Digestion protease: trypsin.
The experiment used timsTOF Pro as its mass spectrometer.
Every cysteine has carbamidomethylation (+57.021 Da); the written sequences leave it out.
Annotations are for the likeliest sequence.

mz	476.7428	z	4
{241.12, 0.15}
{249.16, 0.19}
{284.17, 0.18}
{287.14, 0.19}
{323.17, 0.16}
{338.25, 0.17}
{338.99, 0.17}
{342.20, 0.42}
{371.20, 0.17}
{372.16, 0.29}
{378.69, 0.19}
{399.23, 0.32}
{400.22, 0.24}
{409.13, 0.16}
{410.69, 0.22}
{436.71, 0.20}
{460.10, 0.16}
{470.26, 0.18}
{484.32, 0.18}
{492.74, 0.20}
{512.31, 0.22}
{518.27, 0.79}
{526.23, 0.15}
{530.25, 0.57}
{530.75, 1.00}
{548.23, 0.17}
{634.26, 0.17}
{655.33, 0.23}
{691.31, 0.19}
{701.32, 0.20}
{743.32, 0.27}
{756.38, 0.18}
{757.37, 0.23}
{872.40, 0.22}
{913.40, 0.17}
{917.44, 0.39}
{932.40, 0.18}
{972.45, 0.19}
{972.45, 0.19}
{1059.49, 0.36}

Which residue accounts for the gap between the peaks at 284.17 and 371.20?
The residue matching the gap of 87.03 is serine (S), residue mass 87.03.

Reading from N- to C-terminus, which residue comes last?
Lysine, i.e. K.

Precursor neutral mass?
1902.942 Da, which is the difference m/z − 1.00728 multiplied by 4.

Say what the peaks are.
284.17 is y2; 371.20 is y3; 518.27 is y4; 655.33 is y5; 756.38 is y6; 378.69 is y6++; 972.45 is y8; 1059.49 is y9; 530.25 is y9++; 399.23 is b4; 512.31 is b5

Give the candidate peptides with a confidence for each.
LGVEIYAVSTDTHFSHK
Estimated confidence: near certain

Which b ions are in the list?
b4 and b5.

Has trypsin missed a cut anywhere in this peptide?
None.